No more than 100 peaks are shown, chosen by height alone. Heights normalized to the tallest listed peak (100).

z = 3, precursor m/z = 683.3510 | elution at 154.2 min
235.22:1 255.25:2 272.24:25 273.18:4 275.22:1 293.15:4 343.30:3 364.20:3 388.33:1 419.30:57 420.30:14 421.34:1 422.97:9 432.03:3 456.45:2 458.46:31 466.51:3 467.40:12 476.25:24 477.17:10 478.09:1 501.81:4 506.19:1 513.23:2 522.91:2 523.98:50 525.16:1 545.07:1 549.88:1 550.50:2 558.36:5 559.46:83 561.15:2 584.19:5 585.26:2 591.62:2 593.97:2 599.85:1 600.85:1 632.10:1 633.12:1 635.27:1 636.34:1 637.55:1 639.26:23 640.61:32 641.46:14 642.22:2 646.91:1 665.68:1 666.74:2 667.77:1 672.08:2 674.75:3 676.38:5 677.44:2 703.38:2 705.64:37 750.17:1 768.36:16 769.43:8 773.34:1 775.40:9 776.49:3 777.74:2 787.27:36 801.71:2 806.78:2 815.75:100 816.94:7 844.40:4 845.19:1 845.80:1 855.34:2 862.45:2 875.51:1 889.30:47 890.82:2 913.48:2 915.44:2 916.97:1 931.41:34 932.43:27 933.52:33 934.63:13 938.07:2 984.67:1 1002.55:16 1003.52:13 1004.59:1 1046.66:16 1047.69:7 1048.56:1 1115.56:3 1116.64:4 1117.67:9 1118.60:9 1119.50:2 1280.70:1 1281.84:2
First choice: [+229.1629]-IMSDVSAIAYEYGFPR (high, 99%)
Modifications: a TMT 6/10/11-plex tag on the N-terminus
Formula: C91[13C]4H143N20[15N]O27S
Monoisotopic mass: 2047.0288 Da
Explained intensity: 79%
From protein: 97 kDa heat shock protein (PAPYR_1497, A0ABQ8UTH8)
Location: 186-201
Protein's organism: Paratrimastix pyriformis
Identified fragments: 272.24 is y2 +PR | 419.30 is y3 +F | 476.25 is y4 +G | 639.26 is y5 +Y | 768.36 is y6 +E | 931.41 is y7 +Y | 1002.55 is y8 +A | 501.81 is y8++ | 1115.56 is y9 +I | 558.36 is y9++ | 343.30 is b1 +[+229.1629]-I | 676.38 is b4 +MSD | 775.40 is b5 +V | 862.45 is b6 +S | 933.52 is b7 +A | 467.40 is b7++ | 1046.66 is b8 +I | 523.98 is b8++ | 1117.67 is b9 +A | 559.46 is b9++ | 640.61 is b10++ +Y | 705.64 is b11++ +E | 787.27 is b12++ +Y | 815.75 is b13++ +G | 889.30 is b14++ +F | 915.44 is b7-H2O | 420.30 is y3 iso1 | 477.17 is y4 iso1 | 677.44 is b4 iso1 | 769.43 is y6 iso1 | 776.49 is b5 iso1 | 934.63 is b7 iso1 | 1003.52 is y8 iso1 | 1047.69 is b8 iso1

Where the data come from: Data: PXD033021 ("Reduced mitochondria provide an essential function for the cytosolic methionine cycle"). The sample was obtained from Paratrimastix pyriformis. Conditions of this sample: material: cells; tmt channels: differential centrifugation subcellular fractions (LOPIT). Proteolysis was carried out with trypsin. Peptides were fragmented with CID and the spectra were recorded on Orbitrap Fusion. Fragment masses are of low resolution, good to about 0.5 m/z.